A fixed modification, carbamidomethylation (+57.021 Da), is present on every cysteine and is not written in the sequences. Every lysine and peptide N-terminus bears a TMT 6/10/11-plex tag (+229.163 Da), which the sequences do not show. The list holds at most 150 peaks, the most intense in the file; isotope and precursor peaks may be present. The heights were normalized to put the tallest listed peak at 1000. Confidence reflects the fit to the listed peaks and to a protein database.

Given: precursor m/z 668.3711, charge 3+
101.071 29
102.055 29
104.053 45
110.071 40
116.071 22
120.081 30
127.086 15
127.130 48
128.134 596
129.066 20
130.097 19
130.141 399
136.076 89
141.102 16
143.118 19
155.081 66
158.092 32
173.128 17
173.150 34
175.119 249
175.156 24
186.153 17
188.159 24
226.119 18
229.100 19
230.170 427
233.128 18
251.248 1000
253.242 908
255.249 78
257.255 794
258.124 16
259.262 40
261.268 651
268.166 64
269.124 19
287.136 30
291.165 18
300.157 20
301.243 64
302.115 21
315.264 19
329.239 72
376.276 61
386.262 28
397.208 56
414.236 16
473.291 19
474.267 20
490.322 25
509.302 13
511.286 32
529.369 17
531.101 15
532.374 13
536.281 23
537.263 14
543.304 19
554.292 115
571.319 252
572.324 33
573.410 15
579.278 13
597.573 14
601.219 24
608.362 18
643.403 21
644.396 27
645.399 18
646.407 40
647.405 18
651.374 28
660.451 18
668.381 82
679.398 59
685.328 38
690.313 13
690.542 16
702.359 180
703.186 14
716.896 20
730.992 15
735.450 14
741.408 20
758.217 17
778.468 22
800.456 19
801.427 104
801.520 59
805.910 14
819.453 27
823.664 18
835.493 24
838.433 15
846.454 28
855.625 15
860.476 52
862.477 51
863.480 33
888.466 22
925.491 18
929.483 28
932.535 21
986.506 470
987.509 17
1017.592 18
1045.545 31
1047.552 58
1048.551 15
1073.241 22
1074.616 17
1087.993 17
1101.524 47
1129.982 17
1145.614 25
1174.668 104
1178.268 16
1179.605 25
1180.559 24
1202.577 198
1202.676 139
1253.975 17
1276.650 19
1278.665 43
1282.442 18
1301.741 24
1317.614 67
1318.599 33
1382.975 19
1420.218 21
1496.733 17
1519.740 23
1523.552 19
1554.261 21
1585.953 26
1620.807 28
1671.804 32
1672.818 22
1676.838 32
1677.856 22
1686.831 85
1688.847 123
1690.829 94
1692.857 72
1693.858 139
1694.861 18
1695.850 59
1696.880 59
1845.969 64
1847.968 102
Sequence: VKDTDGQVMPGLER (0.99)
Calculated mass: 2002.0923 Da
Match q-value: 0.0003
Protein's organism: Mytilus galloprovincialis
Observed mass: 2002.091 Da
Residues whose order the peaks leave open: G11-E13
Identified fragments: imm Q = 101.071; imm E = 102.055; imm M = 104.053; tag reporter = 127.130; tag reporter = 128.134; tag reporter = 130.141; y1-NH3 = 158.092; y1 = 175.119; cleaved tag = 230.170; internal PGL = 268.166; y2-NH3 = 287.136; internal GLE = 300.157; a1 = 301.243; b1 = 329.239; internal PGLE = 397.208; y4 = 474.267; b5++ = 509.302; y5-NH3 = 554.292; y5 = 571.319; y5 M+1 = 572.324; b8++ = 651.374; y6-NH3 = 685.328; y6 = 702.359; b9++ = 716.896; y7 = 801.427; b3 = 801.520; y8 = 929.483; y9 = 986.506; y9 M+1 = 987.509; b5 = 1017.592; b6 = 1074.616; y10 = 1101.524; y11 = 1202.577; b7 = 1202.676; b8 = 1301.741; y12 = 1317.614

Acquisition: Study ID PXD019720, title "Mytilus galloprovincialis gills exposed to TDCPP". Taxonomy: Mytilus galloprovincialis. Recorded for this sample: run type: fraction series; material: gills; mixed conditions: control, solvent control (acetone) and TDCPP 10 µg/L at 7 and 28 days; extract: high pH reversed-phase peptide fraction; fraction: fraction 4. The proteins underwent trypsin digestion. What were the spectra measured on? LTQ Orbitrap Elite.